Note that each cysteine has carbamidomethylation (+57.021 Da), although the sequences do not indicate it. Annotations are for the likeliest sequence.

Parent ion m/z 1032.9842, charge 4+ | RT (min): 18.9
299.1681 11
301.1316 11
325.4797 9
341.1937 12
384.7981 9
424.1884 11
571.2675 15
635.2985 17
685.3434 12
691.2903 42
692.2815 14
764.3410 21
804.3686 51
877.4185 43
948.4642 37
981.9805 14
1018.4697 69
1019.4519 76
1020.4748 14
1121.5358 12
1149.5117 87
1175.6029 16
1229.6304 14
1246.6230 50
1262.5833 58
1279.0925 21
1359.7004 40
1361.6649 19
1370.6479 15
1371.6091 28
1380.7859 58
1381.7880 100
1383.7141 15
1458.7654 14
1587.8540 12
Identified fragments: b2 301.13; y3 341.19; y5 635.30; b5 691.29; y6 764.34; b6 804.37; y7 877.42; y8 948.46; y17++ 981.98; b8 1018.47; b9 1149.51; y10 1175.60; y11 1246.62; b10 1262.58; y12 1359.70; y13 1458.77
Putative peptide: YHDQFIVDMIQGGAGTSTNMNM(+15.99)NEVIANLALEYMGHK [75%]; else YHDQFIVDMIQGGAGTSTNM(+15.99)NMNEVIANLALEYMGHK [10%]
The doubt is over which residue is modified.
Measured neutral mass: 4127.908 Da

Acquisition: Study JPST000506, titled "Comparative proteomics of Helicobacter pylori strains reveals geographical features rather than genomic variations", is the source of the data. Recorded for this sample: organism: Helicobacter pylori. Protein digestion was performed with trypsin.